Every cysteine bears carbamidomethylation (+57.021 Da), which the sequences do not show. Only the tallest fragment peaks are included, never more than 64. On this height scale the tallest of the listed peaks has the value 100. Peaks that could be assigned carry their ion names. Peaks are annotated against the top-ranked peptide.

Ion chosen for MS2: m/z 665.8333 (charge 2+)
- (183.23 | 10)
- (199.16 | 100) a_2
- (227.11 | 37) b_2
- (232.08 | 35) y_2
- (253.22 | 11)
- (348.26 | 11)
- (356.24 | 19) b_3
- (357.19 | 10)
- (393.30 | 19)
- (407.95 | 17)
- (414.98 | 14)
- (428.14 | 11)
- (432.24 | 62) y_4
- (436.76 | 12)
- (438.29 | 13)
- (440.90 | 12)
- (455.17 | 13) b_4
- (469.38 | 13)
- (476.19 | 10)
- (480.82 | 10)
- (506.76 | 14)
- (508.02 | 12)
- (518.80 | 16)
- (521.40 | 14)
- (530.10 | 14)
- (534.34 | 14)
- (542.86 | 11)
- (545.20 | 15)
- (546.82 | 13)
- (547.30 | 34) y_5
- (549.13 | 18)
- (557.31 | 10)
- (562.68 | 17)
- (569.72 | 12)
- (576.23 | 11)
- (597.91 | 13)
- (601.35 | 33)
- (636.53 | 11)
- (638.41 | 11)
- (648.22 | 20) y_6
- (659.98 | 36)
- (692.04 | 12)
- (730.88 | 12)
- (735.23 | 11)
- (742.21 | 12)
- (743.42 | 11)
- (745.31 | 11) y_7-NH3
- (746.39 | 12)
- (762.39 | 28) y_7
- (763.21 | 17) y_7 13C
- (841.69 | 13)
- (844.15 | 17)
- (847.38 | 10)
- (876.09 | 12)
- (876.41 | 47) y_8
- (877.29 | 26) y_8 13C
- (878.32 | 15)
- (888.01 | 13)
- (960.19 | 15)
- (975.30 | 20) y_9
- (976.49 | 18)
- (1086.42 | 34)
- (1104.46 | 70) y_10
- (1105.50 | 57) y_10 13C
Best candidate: IIEVNNTDAEGR - 99%
Modified residues: none; Theoretical neutral mass: 1329.6525 Da; Matched intensity: 46%; Bond coverage: 8 of 11; Organism: Trichodesmium erythraeum

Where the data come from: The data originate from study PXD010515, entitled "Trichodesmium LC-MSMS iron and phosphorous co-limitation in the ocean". This one is from Trichodesmium erythraeum IMS101. Experimental condition: strain: IMS101. Enzymatic digestion was performed using trypsin. Which instrument? Orbitrap Fusion. Fragment tolerance: 0.5 m/z.